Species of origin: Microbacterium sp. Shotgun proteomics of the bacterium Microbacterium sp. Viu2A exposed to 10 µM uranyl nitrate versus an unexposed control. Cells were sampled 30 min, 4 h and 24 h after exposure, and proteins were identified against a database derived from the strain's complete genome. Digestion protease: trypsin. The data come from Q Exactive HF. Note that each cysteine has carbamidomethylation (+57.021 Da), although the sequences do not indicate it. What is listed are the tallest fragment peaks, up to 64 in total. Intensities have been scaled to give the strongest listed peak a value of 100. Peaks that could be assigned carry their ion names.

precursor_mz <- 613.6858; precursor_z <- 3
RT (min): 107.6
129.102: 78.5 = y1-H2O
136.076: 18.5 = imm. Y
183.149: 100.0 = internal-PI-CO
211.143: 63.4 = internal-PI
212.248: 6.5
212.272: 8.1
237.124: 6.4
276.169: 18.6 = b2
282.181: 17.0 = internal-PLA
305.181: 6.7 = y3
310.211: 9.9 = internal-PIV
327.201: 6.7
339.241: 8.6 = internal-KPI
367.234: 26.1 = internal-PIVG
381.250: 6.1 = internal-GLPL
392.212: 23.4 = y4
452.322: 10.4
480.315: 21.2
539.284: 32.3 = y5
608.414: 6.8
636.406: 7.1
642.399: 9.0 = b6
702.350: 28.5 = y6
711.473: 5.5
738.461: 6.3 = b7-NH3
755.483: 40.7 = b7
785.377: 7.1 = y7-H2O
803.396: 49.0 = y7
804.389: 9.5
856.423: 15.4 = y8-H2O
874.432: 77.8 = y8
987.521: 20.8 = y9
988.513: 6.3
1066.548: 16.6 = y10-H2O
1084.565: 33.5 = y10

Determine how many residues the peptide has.
The peptide is 17 residues long.

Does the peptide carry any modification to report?
The answer is no.

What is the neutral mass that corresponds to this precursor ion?
(m/z − 1.00728) × 3 = 1838.036 Da.

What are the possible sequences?
FKPIVGLPLATYFSGTK
Reliability: high

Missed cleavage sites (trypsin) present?
It has none.

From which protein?
Glycerol kinase (glpK, A0AAD4A061, Microbacterium maritypicum), residues 123 to 139.